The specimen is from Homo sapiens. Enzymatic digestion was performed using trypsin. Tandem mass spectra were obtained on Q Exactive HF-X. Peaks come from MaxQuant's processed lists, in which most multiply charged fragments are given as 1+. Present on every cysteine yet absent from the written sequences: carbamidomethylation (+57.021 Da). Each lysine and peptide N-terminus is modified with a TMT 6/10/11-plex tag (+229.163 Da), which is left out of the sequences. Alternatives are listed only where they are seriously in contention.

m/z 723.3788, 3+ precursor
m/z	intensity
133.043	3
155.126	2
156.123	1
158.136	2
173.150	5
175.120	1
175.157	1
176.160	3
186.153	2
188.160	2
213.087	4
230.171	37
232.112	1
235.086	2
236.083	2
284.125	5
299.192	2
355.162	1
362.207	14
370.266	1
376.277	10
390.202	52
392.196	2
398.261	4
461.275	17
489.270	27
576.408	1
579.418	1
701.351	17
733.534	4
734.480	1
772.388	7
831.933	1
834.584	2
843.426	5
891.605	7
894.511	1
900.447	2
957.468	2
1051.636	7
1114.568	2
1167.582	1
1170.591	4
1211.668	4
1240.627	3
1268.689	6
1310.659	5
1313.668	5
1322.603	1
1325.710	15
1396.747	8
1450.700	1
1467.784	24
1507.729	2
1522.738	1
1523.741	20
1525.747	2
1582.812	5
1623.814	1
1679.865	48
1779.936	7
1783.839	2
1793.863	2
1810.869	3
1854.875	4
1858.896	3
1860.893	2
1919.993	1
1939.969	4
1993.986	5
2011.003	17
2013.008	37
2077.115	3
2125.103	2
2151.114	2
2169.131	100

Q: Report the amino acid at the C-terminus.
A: Lysine, i.e. K.

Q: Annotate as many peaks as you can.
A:
| m/z | ion |
|---|---|
| 133.043 | imm(C(cam)) |
| 213.087 | int(PD) |
| 230.171 | cleaved tag |
| 284.125 | int(PDA) |
| 355.162 | int(PDAA) |
| 362.207 | a1 |
| 376.277 | y1 |
| 390.202 | b1 |
| 461.275 | a2 |
| 489.270 | b2 |
| 701.351 | b4 |
| 733.534 | y2 |
| 772.388 | b5 |
| 834.584 | y3 |
| 843.426 | b6 |
| 891.605 | y4 |
| 900.447 | b7 |
| 957.468 | b8 |
| 1051.636 | y5 |
| 1211.668 | y6 |
| 1268.689 | y7 |
| 1325.710 | y8 |
| 1396.747 | y9 |
| 1467.784 | y10 |
| 1582.812 | y11 |
| 1679.865 | y12 |

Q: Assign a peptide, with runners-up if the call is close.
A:
* CVPDAAGGCCGTKK (99%)

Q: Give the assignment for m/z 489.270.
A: The ion b2 accounts for m/z 489.270: the first 2 residues (CV), charge 1+.

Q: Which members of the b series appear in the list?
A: b1, b2, b4, b5, b6, b7 and b8.